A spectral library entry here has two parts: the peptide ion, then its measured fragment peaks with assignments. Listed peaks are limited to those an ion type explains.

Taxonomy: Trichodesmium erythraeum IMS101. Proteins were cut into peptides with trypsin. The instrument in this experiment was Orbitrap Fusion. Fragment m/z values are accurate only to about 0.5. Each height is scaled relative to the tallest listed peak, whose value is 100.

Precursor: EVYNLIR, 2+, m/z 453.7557
<peaks>
• 136.1; 100 = imm Y
• 158.1; 8 = y1-NH3
• 175.2; 51 = y1
• 201.1; 72 = a2
• 211.1; 7 = b2-H2O
• 229.1; 11 = b2
• 271.2; 13 = y2-NH3
• 288.2; 25 = y2
• 401.3; 40 = y3
• 402.3; 14 = y3 13C
• 515.3; 80 = y4
• 516.3; 28 = y4 13C
• 661.3; 14 = y5-NH3
• 678.3; 92 = y5
• 679.4; 50 = y5 13C
</peaks>
Posterior probability: 0.99